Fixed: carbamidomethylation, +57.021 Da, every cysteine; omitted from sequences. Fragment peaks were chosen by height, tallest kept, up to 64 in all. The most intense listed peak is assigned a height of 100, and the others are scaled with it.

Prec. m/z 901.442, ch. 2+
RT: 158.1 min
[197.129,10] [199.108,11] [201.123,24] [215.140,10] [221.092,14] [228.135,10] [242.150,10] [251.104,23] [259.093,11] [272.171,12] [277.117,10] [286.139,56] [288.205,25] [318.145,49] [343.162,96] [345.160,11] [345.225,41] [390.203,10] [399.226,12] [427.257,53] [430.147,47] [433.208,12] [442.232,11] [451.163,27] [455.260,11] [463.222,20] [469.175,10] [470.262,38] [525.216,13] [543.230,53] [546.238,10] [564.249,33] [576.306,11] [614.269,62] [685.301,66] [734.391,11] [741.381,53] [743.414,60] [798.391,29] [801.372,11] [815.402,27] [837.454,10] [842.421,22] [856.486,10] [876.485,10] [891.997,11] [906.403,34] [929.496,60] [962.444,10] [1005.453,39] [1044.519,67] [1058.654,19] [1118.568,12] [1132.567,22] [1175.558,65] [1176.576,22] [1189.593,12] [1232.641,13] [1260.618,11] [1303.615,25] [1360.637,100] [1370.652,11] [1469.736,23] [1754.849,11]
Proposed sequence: (carb)-ELGVGQMDWGNNLGLR [confident]
PTMs: carbamylation on the N-terminus; Molecular formula: C76H120N24O25S; Monoisotopic mass: 1800.8577 Da; Share of listed intensity explained: 37%; Protein match: 182 kDa tankyrase-1-binding protein (TNKS1BP1, Q9C0C2); Taxon: Homo sapiens; Order not fixed by the main ion series: G10-L13, L15-R16
Peak labels:
  286.14 b2
  288.21 y2
  343.16 b3
  345.23 y3
  442.23 b4
  743.41 y7
  815.40 y15 2+
  929.50 y8
  1044.52 y9
  1175.56 y10
  1303.62 y11
  1360.64 y12

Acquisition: organism=Homo sapiens. Sample conditions: run type: fraction series; material: cell lysate tryptic digest; method: 2D SCX-RP UHPLC-MS/MS, long gradients; fraction: SCX flow-through. enzyme=trypsin. For these spectra the fragmentation method was HCD.